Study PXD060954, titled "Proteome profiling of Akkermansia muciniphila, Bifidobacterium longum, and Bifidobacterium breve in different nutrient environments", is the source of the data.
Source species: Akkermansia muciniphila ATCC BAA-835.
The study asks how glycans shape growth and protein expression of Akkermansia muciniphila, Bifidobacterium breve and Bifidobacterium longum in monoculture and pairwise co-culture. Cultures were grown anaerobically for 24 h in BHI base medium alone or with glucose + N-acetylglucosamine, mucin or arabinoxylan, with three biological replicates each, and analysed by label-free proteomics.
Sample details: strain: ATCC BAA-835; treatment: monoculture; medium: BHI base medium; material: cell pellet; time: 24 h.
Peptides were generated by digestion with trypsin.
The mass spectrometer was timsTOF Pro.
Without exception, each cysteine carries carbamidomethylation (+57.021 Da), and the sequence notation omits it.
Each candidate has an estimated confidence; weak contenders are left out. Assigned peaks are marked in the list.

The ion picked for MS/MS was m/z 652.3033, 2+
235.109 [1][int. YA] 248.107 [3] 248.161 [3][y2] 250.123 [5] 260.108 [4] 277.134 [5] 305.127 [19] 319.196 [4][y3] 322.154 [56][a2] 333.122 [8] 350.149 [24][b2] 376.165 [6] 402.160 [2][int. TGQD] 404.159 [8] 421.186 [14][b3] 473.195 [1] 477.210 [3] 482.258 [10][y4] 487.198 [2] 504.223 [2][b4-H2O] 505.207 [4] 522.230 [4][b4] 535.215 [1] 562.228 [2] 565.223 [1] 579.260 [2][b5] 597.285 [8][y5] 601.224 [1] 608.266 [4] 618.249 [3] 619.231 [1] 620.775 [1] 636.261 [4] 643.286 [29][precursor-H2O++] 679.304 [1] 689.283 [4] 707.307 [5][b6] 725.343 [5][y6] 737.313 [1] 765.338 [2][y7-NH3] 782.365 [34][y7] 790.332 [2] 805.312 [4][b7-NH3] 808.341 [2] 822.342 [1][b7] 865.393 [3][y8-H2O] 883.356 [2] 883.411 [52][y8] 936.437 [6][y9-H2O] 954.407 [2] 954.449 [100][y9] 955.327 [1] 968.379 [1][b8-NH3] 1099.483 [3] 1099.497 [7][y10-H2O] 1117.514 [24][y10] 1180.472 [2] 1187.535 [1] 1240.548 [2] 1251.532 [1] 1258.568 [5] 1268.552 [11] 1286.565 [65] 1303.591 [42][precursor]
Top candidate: WYATGQDYATK, 90%
PTMs: none | Formula: C60H82N14O19 | Calculated monoisotopic mass: 1302.5881 Da | Matched intensity: 70% | Backbone bonds with an ion: 9 of 10 | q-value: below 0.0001 | Protein's organism: Akkermansia muciniphila | Order not shown by the fragments: T10-K11